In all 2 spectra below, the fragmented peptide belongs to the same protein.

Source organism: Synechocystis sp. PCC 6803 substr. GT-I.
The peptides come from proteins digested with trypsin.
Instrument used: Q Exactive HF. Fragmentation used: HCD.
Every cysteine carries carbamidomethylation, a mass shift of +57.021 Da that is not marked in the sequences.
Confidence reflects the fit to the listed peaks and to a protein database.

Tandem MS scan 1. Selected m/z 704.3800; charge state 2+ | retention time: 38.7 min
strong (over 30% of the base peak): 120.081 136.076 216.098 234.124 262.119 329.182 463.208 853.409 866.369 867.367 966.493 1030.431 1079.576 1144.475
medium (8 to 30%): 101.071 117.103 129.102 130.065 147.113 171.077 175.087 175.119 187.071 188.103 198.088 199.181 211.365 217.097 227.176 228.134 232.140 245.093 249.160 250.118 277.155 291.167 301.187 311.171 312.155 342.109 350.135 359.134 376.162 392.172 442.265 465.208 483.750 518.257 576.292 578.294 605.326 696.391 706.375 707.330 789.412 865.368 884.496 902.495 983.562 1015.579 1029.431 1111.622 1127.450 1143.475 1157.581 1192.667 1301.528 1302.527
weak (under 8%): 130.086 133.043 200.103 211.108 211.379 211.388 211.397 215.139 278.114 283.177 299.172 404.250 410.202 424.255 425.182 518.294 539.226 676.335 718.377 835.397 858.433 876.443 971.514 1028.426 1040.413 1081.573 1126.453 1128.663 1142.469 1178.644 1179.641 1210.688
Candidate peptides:
* NTLLIM[+15.9949]TSNIGSK (99%)
Annotation: 129.102 -> y1-18, 130.086 -> y1-17, 147.113 -> y1, 188.103 -> a2, 198.088 -> b2-18, 216.098 -> b2, 291.167 -> y3, 301.187 -> a3, 311.171 -> b3-18, 312.155 -> b3-17, 329.182 -> b3, 404.250 -> y4, 424.255 -> b4-18, 442.265 -> b4, 483.750 -> y9^2, 518.294 -> y5, 605.326 -> y6, 706.375 -> y7, 835.397 -> y8-18, 853.409 -> y8, 902.495 -> y9-64, 966.493 -> y9, 1015.579 -> y10-64, 1079.576 -> y10, 1128.663 -> y11-64, 1157.581 -> b11-17, 1192.667 -> y11
Looks chimeric with: GEYLSGSQLDALSATVAEGNK, charge 3, m/z 704.01; its peaks: 187.071 -> b2, 350.135 -> b3, 518.257 -> y5, 718.377 -> y7, 789.412 -> y8, 876.443 -> y9

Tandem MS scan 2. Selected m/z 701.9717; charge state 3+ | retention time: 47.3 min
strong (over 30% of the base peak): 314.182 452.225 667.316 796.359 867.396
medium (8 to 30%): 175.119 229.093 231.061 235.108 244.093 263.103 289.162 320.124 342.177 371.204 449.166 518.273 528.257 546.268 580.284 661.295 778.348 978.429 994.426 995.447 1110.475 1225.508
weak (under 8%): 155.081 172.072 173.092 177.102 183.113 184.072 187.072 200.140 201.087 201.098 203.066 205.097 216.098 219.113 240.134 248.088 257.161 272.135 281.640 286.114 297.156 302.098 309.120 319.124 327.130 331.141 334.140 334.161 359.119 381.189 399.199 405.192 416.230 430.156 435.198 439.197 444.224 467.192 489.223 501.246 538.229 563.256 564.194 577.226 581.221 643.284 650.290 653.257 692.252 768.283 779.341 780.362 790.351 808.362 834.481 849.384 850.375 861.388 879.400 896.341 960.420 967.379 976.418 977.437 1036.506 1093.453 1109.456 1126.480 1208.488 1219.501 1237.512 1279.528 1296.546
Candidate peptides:
* GGGGLGFDFADDQAESQYNR (99%)
Annotation: 172.072 -> b3, 173.092 -> int AE-28, 175.119 -> y1, 177.102 -> int GF-28, 187.072 -> int AD, 201.087 -> int AE, 201.098 -> a4, 203.066 -> int DD-28, 205.097 -> int GF, 216.098 -> int SQ, 219.113 -> int FA, 229.093 -> b4, 231.061 -> int DD, 235.108 -> int FD-28, 244.093 -> int DQ, 263.103 -> int FD, 272.135 -> y2-17, 289.162 -> y2, 302.098 -> int ADD, 314.182 -> a5, 320.124 -> int GFD, 334.140 -> int DFA, 334.161 -> y5^2, 342.177 -> b5, 359.119 -> int DDQ, 371.204 -> a6, 381.189 -> b6-18, 399.199 -> b6, 430.156 -> int ADDQ, 435.198 -> y3-17, 449.166 -> int DFAD, 452.225 -> y3, 467.192 -> int GFDF, 489.223 -> y8-18^2, 518.273 -> a7, 528.257 -> b7-18, 546.268 -> b7, 563.256 -> y4-17, 580.284 -> y4, 643.284 -> b8-18, 650.290 -> y5-17, 661.295 -> b8, 667.316 -> y5, 778.348 -> y6-18, 790.351 -> b9-18, 796.359 -> y6, 808.362 -> b9, 849.384 -> y7-18, 850.375 -> y7-17, 861.388 -> b10-18, 867.396 -> y7, 879.400 -> b10, 976.418 -> b11-18, 977.437 -> y8-18, 978.429 -> y8-17, 994.426 -> b11, 995.447 -> y8, 1093.453 -> y9-17, 1109.456 -> b12, 1110.475 -> y9, 1208.488 -> y10-17, 1219.501 -> b13-18, 1225.508 -> y10, 1237.512 -> b13, 1279.528 -> y11-17, 1296.546 -> y11

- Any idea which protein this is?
  ATP-dependent Clp protease regulatory subunit (clpC, Q55662).

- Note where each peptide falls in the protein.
  NTLLIMTSNIGSK (651-663), GGGGLGFDFADDQAESQYNR (668-687).

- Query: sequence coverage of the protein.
  Coverage 4% (33/821 residues).